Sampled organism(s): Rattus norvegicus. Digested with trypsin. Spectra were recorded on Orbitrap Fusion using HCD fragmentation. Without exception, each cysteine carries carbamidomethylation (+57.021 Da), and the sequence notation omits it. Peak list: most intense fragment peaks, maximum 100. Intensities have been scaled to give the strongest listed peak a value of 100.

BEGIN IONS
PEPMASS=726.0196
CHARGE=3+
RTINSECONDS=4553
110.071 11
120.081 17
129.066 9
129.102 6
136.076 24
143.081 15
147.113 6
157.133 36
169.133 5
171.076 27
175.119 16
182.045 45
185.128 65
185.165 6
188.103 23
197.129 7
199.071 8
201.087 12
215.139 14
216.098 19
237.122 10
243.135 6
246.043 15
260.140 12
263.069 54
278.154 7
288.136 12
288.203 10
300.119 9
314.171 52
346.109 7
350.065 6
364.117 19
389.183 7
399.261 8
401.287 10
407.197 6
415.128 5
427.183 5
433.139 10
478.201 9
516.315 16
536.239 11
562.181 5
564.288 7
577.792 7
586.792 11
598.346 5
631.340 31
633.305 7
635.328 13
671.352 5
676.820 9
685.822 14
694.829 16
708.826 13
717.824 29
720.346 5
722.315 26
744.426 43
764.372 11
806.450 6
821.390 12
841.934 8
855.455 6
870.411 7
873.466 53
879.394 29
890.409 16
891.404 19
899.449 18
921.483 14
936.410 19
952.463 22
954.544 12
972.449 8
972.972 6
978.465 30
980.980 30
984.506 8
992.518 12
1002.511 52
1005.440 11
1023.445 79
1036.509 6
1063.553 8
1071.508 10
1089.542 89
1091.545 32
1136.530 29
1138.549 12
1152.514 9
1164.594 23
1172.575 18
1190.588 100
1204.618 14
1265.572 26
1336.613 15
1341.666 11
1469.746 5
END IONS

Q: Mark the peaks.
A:
110.07: Imm-H
120.08: Imm-F
136.08: Imm-Y
175.12: y1
188.10: a2
199.07: b2-NH3
216.10: b2
478.20: b8-NH3^2
564.29: y4
635.33: y5
671.35: y11^2
720.35: precursor-NH3^3
764.37: y6
841.93: y14^2
879.39: y7
899.45: y15^2
978.47: y8
980.98: y16^2
1091.55: y9
1469.75: y12

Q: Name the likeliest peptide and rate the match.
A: NTYDNVQHIIVDEAQNFR (99%)
Further peaks fit a co-eluting peptide: LAEISDVWEEMK/2 at m/z 725.35, with y1 147.11, b2 185.13, y2 278.15, b3 314.17, y3 407.20, y4 536.24, y5 722.32, y6 821.39, y7 936.41, y8 1023.45, y9 1136.53, y10 1265.57, y11 1336.61